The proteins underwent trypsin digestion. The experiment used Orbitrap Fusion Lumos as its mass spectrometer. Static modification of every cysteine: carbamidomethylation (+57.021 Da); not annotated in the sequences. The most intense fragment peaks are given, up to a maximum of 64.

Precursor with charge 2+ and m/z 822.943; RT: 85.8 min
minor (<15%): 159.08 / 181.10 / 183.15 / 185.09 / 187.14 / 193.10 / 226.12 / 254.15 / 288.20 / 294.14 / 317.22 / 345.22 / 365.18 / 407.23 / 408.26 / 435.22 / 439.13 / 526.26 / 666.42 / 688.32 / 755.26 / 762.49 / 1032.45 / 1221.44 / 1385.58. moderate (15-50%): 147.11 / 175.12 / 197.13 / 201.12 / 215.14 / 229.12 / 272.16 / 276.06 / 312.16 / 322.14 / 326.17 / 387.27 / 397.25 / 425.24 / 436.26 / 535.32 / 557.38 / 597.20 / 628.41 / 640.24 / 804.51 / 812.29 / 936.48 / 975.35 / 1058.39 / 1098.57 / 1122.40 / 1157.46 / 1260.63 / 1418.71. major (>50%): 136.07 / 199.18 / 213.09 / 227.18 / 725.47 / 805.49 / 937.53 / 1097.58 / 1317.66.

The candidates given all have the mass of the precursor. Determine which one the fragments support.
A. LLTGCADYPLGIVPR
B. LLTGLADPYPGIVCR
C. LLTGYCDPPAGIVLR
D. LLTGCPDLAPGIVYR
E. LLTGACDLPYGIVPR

Answer: C

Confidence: firm, 99%
Peak labels:
- 175.12: y1 +R
- 288.20: y2 +L
- 387.27: y3 +V
- 557.38: y5 +GI
- 628.41: y6 +A
- 725.47: y7 +P
- 937.53: y9 +DP
- 1097.58: y10 +C
- 1260.63: y11 +Y
- 1317.66: y12 +G
- 1418.71: y13 +T
- 227.18: b2 +LL
- 805.49: y8-NH3
- 199.18: a2
- 159.08: internal TG
- 185.09: internal DP-CO
- 187.14: internal LT-CO
- 197.13: internal LT-H2O
- 213.09: internal DP
- 215.14: internal LT
- 226.12: internal PAG
- 254.15: internal LTG-H2O
- 272.16: internal LTG
- 276.06: internal CD
- 322.14: internal TGY
- 435.22: internal LTGY
- 436.26: internal PPAGI
- 439.13: internal YCD
- 535.32: internal PPAGIV